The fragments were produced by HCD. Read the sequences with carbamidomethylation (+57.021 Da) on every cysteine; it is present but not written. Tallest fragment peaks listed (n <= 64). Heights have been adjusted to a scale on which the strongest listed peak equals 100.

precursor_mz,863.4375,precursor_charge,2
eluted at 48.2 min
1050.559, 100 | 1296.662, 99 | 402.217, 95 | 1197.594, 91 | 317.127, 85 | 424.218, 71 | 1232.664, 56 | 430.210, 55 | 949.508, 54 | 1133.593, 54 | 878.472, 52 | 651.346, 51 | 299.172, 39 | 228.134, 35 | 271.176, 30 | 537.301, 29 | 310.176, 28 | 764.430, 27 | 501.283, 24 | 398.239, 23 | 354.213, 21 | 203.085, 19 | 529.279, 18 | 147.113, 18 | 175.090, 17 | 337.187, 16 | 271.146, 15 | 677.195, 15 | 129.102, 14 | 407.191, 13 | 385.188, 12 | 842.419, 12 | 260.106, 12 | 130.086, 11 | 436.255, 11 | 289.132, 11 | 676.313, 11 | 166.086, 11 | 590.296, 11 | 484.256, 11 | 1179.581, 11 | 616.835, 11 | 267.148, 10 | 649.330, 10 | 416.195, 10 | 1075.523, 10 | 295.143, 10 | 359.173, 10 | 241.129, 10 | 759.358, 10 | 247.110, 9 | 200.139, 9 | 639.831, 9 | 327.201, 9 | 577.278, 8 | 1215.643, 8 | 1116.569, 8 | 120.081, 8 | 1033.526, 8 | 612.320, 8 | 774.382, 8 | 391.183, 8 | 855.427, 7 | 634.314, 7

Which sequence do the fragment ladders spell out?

Precursor neutral mass is 1724.860 Da (m/z 863.4375, charge state 2+).

y-ion ladder, read starting at the C-terminus, from H2O plus a proton (19.018):
y1 147.113: +128.095 = K
y2 310.176: +163.063 = Y
y3 424.218: +114.042 = N
y4 537.301: +113.083 = L/I
y5 651.346: +114.045 = N
y6 764.430: +113.084 = L/I
y7 878.472: +114.042 = N
y8 949.508: +71.036 = A
y9 1050.559: +101.051 = T
y10 1197.594: +147.035 = M(+15.99)
y11 1296.662: +99.068 = V
How far from the last y ion to MH+? 429.21 = a gap, not read here

b series, N-terminal end first, starting from the mass of a proton (1.007):
b2 203.085: +202.078 = a mass that would fit A + M, or D + S, or T + T
b3 260.106: +57.021 = G
b4 317.127: +57.021 = G
b5 430.210: +113.083 = L/I
b6 529.279: +99.069 = V
b7 676.313: +147.034 = M(+15.99)
b ion 1075.523: +399.210 = a gap, not read here

So far the sequence reads [202.078 Da]GGLVM(+15.99)TANLNLNYK, with masses in place of the unread parts. L stands for leucine or isoleucine, which have the same mass.

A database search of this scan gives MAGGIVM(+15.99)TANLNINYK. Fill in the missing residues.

Gap 202.078 -> MA (202.078)
The peptide's calculated mass is 1724.859 Da.

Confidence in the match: near certain, 99%
Fragment matches:
ion	m/z
y1-H2O	129.102
y1-NH3	130.086
y1	147.113
a2	175.090
int. NL-CO	200.139
b2	203.085
int. NL	228.134
int. VM(+15.99)	247.110
b3	260.106
a4	289.132
int. ANL	299.172
y2	310.176
b4	317.127
int. GGIV	327.201
a5	402.217
y3-NH3	407.191
y3	424.218
b5	430.210
a6	501.283
b6	529.279
y4	537.301
y10-H2O^2	590.296
b7-CH4SO	612.320
y5-NH3	634.314
y11-H2O^2	639.831
y5	651.346
b7	676.313
b8-H2O	759.358
y6	764.430
y7	878.472
y8	949.508
y9-NH3	1033.526
y9	1050.559
b11	1075.523
y10-CH4SO	1133.593
y10-H2O	1179.581
y10	1197.594
y11-CH4SO	1232.664
y11	1296.662